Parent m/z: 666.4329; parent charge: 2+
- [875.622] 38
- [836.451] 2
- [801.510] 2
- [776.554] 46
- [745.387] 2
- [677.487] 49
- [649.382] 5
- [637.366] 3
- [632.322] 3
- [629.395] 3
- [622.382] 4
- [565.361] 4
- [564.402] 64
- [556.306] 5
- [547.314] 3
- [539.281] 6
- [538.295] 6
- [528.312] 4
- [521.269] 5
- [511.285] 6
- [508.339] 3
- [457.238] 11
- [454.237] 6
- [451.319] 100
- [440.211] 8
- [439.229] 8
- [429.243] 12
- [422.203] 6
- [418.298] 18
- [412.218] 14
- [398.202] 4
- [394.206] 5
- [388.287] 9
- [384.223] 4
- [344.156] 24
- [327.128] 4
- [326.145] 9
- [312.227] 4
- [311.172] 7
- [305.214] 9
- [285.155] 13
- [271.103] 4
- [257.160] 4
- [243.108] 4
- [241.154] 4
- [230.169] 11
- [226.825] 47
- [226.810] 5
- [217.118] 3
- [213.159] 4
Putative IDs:
1. TANGIVVLIK(tmtpro) - high, 99%
PTMs: a TMTpro tag on K10
Chemical formula: C55[13C]7H111N13[15N]2O16
Calculated mass: 1330.8509 Da
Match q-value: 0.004
Precursor neutral mass: 1330.851 Da
Peak identities: 451.319 -> y1, 564.402 -> y2, 677.487 -> y3, 776.554 -> y4, 875.622 -> y5, 344.156 -> b4, 285.155 -> NGI internal, 429.243 -> a5, 457.238 -> b5, 305.214 -> whole tag, 326.145 -> b4-H2O, 440.211 -> b5-NH3, 439.229 -> b5-H2O, 538.295 -> b6-H2O, 539.281 -> b6-NH3, 556.306 -> b6, 384.223 -> NGIV internal, 312.227 -> IVV internal, 243.108 -> ANG internal, 213.159 -> IV internal, 327.128 -> b4-NH3, 528.312 -> a6, 637.366 -> b7-H2O

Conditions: For digestion, trypsin was used. The data come from Orbitrap Fusion Lumos.